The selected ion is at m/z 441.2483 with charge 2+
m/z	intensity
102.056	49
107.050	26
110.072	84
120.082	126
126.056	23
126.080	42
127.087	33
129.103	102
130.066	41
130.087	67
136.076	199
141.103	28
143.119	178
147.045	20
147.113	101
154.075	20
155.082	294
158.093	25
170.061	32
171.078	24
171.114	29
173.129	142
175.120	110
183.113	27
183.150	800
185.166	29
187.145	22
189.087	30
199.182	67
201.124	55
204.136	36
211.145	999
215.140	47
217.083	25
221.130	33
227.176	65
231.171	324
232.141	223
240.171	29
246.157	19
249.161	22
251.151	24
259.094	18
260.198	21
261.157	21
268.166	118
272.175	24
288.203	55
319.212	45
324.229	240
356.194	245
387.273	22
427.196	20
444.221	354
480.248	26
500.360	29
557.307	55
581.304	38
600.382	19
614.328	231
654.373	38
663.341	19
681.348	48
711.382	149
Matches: {"GIPGLPDGR": "99%"}
Precursor mass error: +6.1 ppm
Protein match: Multifunctional protein CAD (CAD, P27708)
Location: 1840-1848
What each peak is: a_2 143.119; y_1-17 158.093; b_2 171.114; y_1 175.120; y_2 232.141; a_3 240.171; b_3 268.166; y_7^2 356.194; y_4-17 427.196; y_4 444.221; int(PGLPD) 480.248; y_5 557.307; y_6 614.328; y_7 711.382

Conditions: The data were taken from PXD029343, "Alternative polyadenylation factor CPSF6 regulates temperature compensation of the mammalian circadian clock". The sample was prepared from Homo sapiens. Recorded for this sample: strain: U-2 OS; material: cells. Digestion of the proteins employed trypsin. Instrument and fragmentation method: Q Exactive HF, HCD.